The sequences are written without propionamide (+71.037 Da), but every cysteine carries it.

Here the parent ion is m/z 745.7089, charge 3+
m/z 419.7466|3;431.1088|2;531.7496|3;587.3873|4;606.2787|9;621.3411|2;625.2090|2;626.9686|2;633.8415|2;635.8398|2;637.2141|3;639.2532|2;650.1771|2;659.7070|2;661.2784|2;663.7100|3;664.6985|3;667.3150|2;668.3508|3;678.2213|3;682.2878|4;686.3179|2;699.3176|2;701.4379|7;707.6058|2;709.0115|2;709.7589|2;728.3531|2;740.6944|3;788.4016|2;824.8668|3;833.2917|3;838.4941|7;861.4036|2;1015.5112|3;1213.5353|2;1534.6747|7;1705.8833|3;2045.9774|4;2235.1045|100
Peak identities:
587.3873 → y5+
701.4379 → y6+ +N
838.4941 → y7+ +H
419.7466 → y7++
633.8415 → y10++ +NQW
1705.8833 → y14+
606.2787 → b11++
699.3176 → b12++ +W
1534.6747 → b13+ +H
824.8668 → b14++ +N
2235.1045 → p+
Interpretation: GNSDRPLNDNQWHNVVITR, highly likely, 90%
Molecular formula: C94H147N33O31 | Calculated mass: 2234.0941 Da | Error: +4.8 ppm | Bonds covered: 6 of 18 | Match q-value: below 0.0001 | Species: Homo sapiens | Precursor neutral mass: 2234.105 Da | Order not fixed by the main ion series: G1-R5, P6-D9, N10-Q11, V15-R19

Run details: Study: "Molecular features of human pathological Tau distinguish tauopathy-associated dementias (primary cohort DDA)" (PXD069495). The sample was sourced from Homo sapiens. The sample: material: cerebral cortex; clinical group: chronic traumatic encephalopathy; extract: sarkosyl-insoluble fraction. Protein cleavage by trypsin. Note that the instrument was timsTOF Pro.